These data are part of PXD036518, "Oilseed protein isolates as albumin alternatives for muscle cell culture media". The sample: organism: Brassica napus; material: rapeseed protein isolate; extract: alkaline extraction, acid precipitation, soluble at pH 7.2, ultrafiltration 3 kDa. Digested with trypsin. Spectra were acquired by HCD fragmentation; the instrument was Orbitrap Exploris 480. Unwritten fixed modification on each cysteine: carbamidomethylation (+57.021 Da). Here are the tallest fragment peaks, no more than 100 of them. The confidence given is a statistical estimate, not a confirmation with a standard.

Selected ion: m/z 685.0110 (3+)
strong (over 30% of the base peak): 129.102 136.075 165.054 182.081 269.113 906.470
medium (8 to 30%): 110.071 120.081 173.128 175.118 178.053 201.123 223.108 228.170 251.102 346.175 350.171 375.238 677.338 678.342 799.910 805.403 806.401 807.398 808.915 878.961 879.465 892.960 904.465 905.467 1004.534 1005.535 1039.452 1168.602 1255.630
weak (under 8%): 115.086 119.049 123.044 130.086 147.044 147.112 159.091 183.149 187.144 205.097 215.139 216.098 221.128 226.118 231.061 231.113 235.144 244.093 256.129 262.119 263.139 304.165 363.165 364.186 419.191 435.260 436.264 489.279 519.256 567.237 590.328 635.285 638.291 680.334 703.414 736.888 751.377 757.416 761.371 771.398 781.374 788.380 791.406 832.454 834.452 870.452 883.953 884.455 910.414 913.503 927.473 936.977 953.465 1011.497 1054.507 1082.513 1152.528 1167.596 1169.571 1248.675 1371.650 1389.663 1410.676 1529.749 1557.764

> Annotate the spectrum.
182.081  y1
269.113  y2
228.170  b2
375.238  b3
489.279  b4
590.328  b5
703.414  b6
832.454  b7
1248.675  b11
736.888  b13 2+
808.915  b15 2+
892.960  b17 2+
251.102  y2-H2O
419.191  y4-H2O
771.398  b14-H2O 2+
799.910  b15-H2O 2+
883.953  b17-H2O 2+
884.455  b17-NH3 2+
927.473  b18-H2O 2+
226.118  internal GPA
256.129  internal PAS
363.165  internal FNT
110.071  Imm-H
120.081  Imm-F
136.075  Imm-Y

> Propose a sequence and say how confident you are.
VKFNTIETTLTHSSGPASY
How sure: high

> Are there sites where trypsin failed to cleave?
The missed-cleavage count is 1, with no cut after K2.

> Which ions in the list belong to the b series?
b2, b3, b4, b5, b6, b7, b11, b13, b15 and b17.

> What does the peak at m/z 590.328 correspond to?
It is b5 at m/z 590.328: the first 5 residues (VKFNT), charge 1+.